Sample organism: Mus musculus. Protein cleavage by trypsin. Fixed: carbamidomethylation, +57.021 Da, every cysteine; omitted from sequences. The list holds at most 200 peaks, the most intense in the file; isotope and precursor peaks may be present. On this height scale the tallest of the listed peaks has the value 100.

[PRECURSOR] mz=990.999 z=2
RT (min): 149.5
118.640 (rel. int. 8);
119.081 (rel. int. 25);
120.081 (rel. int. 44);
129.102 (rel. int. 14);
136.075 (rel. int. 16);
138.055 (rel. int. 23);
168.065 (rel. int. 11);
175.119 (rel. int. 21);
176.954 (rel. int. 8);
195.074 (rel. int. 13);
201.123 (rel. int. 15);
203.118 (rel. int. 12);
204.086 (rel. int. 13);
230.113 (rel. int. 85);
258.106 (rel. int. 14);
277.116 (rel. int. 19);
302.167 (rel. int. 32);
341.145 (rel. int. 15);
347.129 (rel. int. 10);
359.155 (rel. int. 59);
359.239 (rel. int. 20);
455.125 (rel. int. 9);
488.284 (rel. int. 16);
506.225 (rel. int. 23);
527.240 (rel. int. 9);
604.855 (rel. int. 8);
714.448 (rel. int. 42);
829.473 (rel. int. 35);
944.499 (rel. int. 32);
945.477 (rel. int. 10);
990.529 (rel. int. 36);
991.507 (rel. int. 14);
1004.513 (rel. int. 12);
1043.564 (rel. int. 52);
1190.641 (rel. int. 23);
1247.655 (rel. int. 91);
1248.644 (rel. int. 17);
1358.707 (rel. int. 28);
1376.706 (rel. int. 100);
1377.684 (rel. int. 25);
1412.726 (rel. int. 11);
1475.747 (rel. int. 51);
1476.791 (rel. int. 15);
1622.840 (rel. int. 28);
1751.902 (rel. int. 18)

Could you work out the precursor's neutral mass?
The value is 1979.983 Da, the product of (m/z − 1.00728) and 2.

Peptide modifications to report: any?
No, there is none to report.

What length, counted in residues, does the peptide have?
Length: 17 residues.

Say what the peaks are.
175.119 = y1+, 359.239 = y3+, 488.284 = y4+, 714.448 = y6+, 829.473 = y7+, 944.499 = y8+, 1043.564 = y9+, 1190.641 = y10+, 1247.655 = y11+, 1376.706 = y12+, 1622.840 = y14+, 1751.902 = y15+, 230.113 = b2+, 359.155 = b3+, 506.225 = b4+, 1358.707 = y12-H2O+, 341.145 = b3-H2O+, 258.106 = int. QE, 277.116 = int. EF, 120.081 = imm F

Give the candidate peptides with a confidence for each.
TQEFVEGFVDDLLEALR (confidence 0.99)